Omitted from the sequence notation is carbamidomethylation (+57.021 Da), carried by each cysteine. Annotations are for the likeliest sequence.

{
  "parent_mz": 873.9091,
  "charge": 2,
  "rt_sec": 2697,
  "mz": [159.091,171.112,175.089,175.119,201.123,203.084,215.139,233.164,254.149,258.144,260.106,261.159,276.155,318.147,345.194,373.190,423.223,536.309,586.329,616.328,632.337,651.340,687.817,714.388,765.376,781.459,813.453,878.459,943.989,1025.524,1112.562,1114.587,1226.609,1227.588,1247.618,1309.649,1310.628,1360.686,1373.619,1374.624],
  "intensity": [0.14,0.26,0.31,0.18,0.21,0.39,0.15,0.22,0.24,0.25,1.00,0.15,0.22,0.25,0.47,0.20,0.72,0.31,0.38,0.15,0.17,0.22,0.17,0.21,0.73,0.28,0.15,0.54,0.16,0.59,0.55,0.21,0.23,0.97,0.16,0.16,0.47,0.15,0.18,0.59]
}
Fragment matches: y2 at 276.155 | y3 at 423.223 | y4 at 536.309 | y5 at 651.340 | y6 at 765.376 | y7 at 878.459 | y8 at 1025.524 | y9 at 1112.562 | y10 at 1227.588 | y11 at 1374.624 | y11^2 at 687.817 | b2 at 203.084 | b3 at 260.106 | b4 at 373.190 | y2-18 at 258.144 | y11-64 at 1310.628 | a2 at 175.089 | a4 at 345.194 | int(GI) at 171.112 | int(FI-28) at 233.164 | int(FI) at 261.159 | int(GIM[Oxidation]) at 318.147
Sequences that fit:
* AMGIM[Oxidation]N[Deamidated]SFINDIFEK, probability 99%
Mods: oxidation on M5 and deamidation on N6; Precursor error: +1.8 ppm; Backbone bonds with an ion: 12 of 14; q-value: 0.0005; Residues whose order the peaks leave open: A1-M2, E14-K15

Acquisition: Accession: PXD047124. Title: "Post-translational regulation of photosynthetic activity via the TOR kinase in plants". Taxon: Nicotiana benthamiana. The study asks how TOR kinase regulates the chloroplast ppGpp synthase RSH3. Proteomic runs in Nicotiana benthamiana leaves test proximity labelling of proteins by TurboID-LST8 against a TurboID-YFP control (with or without co-expressed RSH3-GFP, 30 min or 2 h biotin). They also map phosphosites on immunoprecipitated RSH3 N-terminal region-GFP after TOR inhibition with AZD-8055 or a mock control. Conditions of this sample: material: leaf; treatment: vehicle (DMSO). Digested with trypsin. Acquisition details: instrument Q Exactive, fragmentation HCD.